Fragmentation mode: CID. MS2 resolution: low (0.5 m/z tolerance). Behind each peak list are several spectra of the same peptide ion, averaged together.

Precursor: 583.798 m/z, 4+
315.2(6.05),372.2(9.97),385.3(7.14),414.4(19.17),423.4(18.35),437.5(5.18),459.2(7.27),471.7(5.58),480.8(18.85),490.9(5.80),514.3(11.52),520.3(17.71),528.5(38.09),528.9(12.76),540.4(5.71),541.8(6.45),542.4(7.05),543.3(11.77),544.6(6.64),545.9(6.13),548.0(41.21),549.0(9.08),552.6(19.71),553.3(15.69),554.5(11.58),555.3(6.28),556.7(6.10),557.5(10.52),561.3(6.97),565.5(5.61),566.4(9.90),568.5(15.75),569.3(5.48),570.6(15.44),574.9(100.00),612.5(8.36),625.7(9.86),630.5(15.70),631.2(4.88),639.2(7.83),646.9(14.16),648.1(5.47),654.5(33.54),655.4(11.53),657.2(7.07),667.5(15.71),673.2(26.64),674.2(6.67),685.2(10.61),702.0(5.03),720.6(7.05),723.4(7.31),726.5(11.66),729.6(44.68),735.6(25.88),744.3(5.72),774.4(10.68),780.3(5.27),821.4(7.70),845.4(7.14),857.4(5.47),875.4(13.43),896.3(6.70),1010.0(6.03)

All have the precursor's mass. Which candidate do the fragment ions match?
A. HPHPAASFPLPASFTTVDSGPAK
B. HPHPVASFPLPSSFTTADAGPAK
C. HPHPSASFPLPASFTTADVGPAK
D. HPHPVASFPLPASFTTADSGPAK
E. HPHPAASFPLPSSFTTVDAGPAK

Candidate A: HPHPAASFPLPASFTTVDSGPAK. Per candidate, the matched b and y ions number 23 for A, 13 for B, 9 for C, 12 for D and 15 for E.

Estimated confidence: confident, 99%
Explained peaks:
729.6: b14 2+ or b22 3+
528.5: b10 2+
654.5: b19 3+
673.2: y7
735.6: y15-H2O 2+
423.4: b8 2+
630.5: y13-H2O 2+
646.9: b13-H2O 2+
875.4: y9
774.4: y8
372.2: y4 or b3
612.5: b12 2+
459.2: y5
845.4: b8
674.2: y7 iso1
315.2: y3
744.3: y15 2+
540.4: b5
857.4: y9-H2O